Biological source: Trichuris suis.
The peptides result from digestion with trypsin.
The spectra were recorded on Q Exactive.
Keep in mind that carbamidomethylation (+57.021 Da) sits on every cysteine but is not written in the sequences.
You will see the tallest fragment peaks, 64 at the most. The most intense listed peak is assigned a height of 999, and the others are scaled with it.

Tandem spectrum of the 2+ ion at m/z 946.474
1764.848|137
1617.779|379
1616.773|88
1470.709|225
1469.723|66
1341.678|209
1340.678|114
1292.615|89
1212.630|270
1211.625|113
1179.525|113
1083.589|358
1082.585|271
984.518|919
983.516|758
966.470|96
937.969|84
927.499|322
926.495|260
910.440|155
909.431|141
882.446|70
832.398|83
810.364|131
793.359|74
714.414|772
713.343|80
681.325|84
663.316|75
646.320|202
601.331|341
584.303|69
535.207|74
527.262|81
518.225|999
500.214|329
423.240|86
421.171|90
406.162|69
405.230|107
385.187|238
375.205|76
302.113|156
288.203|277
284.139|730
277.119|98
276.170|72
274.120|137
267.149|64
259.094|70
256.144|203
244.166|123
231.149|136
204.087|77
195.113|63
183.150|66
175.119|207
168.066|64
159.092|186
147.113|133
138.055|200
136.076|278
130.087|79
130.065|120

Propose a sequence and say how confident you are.
KFFEEQ[+0.9840]VGPDLPSEIR (99%)

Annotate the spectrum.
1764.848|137 ?
1617.779|379 ?
1616.773|88 y14
1470.709|225 ?
1469.723|66 y13
1341.678|209 ?
1340.678|114 y12
1292.615|89 ?
1212.630|270 ?
1211.625|113 y11
1179.525|113 ?
1083.589|358 y10 13C
1082.585|271 y10
984.518|919 y9 13C
983.516|758 y9
966.470|96 b8
937.969|84 precursor-NH3²⁺
927.499|322 ?
926.495|260 y8
910.440|155 b7 13C
909.431|141 b7
882.446|70 ?
832.398|83 ?
810.364|131 b6
793.359|74 ?
714.414|772 y6
713.343|80 ?
681.325|84 b5
663.316|75 b5-H2O
646.320|202 b11²⁺
601.331|341 y5
584.303|69 y5-NH3
535.207|74 internal FEEQ[+0.9840]
527.262|81 ?
518.225|999 ?
500.214|329 ?
423.240|86 b3
421.171|90 ?
406.162|69 internal FEE
405.230|107 b3-H2O
385.187|238 ?
375.205|76 ?
302.113|156 ?
288.203|277 y2
284.139|730 ?
277.119|98 ?
276.170|72 b2
274.120|137 ?
267.149|64 ?
259.094|70 ?
256.144|203 ?
244.166|123 ?
231.149|136 ?
204.087|77 ?
195.113|63 ?
183.150|66 ?
175.119|207 y1
168.066|64 ?
159.092|186 ?
147.113|133 ?
138.055|200 ?
136.076|278 ?
130.087|79 ?
130.065|120 ?